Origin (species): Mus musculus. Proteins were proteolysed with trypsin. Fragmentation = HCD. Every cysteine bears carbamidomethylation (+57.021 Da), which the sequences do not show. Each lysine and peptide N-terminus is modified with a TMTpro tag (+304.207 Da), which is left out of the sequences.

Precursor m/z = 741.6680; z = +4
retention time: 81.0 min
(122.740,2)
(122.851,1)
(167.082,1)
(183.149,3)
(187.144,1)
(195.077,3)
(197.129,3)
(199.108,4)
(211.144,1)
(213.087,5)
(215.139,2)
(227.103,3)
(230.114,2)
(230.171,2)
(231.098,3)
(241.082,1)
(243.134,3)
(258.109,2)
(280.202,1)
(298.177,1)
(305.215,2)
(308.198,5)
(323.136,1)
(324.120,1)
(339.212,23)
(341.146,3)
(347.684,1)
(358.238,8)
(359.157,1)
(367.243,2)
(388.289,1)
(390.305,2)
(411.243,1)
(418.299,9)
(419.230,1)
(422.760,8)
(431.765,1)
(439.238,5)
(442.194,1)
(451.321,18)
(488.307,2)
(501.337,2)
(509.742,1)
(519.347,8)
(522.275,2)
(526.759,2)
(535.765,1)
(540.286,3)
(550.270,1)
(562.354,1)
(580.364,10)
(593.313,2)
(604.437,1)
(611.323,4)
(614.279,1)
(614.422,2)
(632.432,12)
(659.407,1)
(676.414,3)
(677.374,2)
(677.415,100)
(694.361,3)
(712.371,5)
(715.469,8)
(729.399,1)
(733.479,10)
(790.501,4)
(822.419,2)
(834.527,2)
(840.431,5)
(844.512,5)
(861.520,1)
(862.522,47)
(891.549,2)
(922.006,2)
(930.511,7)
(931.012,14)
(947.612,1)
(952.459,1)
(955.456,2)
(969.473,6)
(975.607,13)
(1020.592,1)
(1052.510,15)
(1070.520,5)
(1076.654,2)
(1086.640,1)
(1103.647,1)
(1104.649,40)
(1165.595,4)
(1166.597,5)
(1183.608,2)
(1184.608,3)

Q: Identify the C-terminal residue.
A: Lysine, written K.

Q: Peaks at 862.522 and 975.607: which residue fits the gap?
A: A difference of 113.085 is observed; it matches leucine or isoleucine (L/I), residue mass 113.084.

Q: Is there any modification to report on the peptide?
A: No, none.

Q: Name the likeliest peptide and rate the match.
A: {"ITLTEIEPPLMTATQETIPEK": "almost certain, 99%"}

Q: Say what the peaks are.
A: y1+ at 451.321, y2+ at 580.364, y3+ at 677.415, y3++ at 339.212, y4+ at 790.501, y5+ at 891.549, y6+ at 1020.592, y14++ at 930.511, b1+ at 418.299, b2+ at 519.347, b3+ at 632.432, b4+ at 733.479, b5+ at 862.522, b6+ at 975.607, b7+ at 1104.649, y2-H2O+ at 562.354, y3-H2O+ at 659.407, y14-NH3++ at 922.006, b2-H2O+ at 501.337, b3-H2O+ at 614.422, b4-H2O+ at 715.469, b5-H2O+ at 844.512, b7-H2O+ at 1086.640, a1+ at 390.305, a3+ at 604.437, a5+ at 834.527, a6+ at 947.612, a7+ at 1076.654, internal PL-CO at 183.149, internal TL-CO at 187.144, internal TL-H2O at 197.129, internal EP-CO at 199.108, internal PL at 211.144, internal TE-H2O at 213.087, internal TL at 215.139, internal EP at 227.103, internal TQ at 230.114, internal TE at 231.098, internal EI at 243.134, internal QE at 258.109, internal PPL at 308.198, internal TQE-H2O at 341.146, internal TQE at 359.157, internal PPLM at 439.238, internal PPLMT at 540.286, internal PPLMTA at 611.323, tag ion at 305.215, y14++ M+1 at 931.012

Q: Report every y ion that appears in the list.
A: y1, y2, y3, y4, y5, y6 and y14.

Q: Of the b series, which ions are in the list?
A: b1, b2, b3, b4, b5, b6 and b7.